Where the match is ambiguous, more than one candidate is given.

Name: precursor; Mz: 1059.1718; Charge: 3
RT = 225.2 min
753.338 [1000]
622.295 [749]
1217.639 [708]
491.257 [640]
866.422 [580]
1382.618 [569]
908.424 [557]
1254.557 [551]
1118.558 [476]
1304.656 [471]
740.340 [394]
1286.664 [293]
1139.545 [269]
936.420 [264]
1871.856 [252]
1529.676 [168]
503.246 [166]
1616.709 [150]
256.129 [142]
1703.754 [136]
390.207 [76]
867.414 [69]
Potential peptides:
1) VADVMHSPAPIVSPASSFQDC(+57.02)LLMMTQSR: 0.99
PTMs: carbamidomethylation on C21
Formula: C135H219N37O43S4
Theoretical neutral mass: 3174.4970 Da
Intensity explained: 99%
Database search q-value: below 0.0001
Protein: Arabinose 5-phosphate isomerase (PP_1806, Q88LX1)
Residues the ladder does not order: V1-S7, P8-A9, P14-A15, C21-L22, Q27-R29
Fragment matches: internal-SPA at 256.129, y3 at 390.207, y4 at 491.257, b10 2+ at 503.246, y5 at 622.295, b7 at 740.340, y6 at 753.338, y7 at 866.422, b9 at 908.424, y16 2+ at 936.420, b11 at 1118.558, y9 at 1139.545, b12 at 1217.639, y10 at 1254.557, b13-H2O at 1286.664, b13 at 1304.656, y11 at 1382.618, y12 at 1529.676, y13 at 1616.709, y14 at 1703.754, y16 at 1871.856

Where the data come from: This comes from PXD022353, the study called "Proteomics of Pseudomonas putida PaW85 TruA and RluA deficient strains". The sample was obtained from Pseudomonas putida KT2440. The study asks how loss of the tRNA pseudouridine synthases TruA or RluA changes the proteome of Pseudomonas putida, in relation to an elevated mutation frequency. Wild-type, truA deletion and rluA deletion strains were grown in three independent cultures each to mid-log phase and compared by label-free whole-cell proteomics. Experimental condition: strain: PaW85 (KT2440 isogenic); material: whole cells; genotype: truA deletion; medium: M9 glucose + casamino acids; time: mid-log phase. Digestion was done with trypsin. Run on LTQ Orbitrap XL.